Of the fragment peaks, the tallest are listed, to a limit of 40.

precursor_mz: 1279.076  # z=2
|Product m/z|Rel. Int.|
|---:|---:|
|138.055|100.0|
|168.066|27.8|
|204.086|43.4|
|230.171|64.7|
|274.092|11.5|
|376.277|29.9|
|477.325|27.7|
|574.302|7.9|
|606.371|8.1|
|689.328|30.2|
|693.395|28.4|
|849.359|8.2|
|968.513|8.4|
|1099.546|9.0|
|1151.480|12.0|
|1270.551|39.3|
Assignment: [TMT6plex]-TENDC[Carbamidomethyl]SSQFC[Carbamidomethyl]MFQSETK[TMT6plex]
Match confidence: 0.99
Next best: n/a
Modifications: a TMT 6/10/11-plex tag on the N-terminus, carbamidomethylation on C5, carbamidomethylation on C10 and a TMT 6/10/11-plex tag on K17; Monoisotopic mass: 2556.1337 Da; From protein: Serotransferrin (TF, A0ABI7XZV6); Residues: 640-656; Neutral mass: 2556.137 Da
What each peak is: 376.277: y1, 477.325: y2, 606.371: y3, 693.395: y4, 968.513: y6, 1099.546: y7, 574.302: b3, 689.328: b4, 849.359: b5, 1151.480: b8, 1270.551: prec-NH3 2+, 230.171: intact tag

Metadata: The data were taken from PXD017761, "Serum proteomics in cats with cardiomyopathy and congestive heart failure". The sample is from Felis catus. The digesting enzyme was trypsin. Spectrometer: Q Exactive.